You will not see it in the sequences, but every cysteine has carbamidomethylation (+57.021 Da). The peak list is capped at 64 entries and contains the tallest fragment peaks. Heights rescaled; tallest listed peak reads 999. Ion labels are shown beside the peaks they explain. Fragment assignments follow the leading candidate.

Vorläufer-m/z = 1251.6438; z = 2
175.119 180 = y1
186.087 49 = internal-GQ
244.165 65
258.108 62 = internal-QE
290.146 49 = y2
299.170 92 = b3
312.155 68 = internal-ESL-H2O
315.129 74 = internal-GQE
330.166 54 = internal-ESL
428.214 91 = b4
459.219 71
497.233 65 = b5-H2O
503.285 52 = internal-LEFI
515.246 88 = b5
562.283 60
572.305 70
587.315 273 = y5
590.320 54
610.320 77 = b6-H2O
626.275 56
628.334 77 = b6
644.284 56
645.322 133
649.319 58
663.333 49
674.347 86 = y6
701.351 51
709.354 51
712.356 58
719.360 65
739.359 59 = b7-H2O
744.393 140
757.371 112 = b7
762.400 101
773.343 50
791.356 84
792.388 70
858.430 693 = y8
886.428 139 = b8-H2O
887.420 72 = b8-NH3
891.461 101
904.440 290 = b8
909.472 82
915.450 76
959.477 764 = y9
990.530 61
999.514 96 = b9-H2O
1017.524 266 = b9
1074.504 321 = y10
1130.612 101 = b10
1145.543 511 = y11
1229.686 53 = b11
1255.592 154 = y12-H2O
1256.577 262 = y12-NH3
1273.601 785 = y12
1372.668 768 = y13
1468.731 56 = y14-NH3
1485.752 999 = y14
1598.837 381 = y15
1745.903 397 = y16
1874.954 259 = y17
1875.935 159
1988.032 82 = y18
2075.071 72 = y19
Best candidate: IGQESLEFILVQADTPSSPSIDR
Conf.: firm
Mods: none
Chemical formula: C109H176N28O39
Error: +3.2 ppm
Explained intensity: 83%
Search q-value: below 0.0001
Residues whose order the peaks leave open: I1-Q3, P16-S17, P19-I21

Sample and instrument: Taxonomy: Mus musculus. Experimental condition: genotype: wild type. For digestion, trypsin was used. Instrument: Q Exactive Plus; fragmentation: HCD.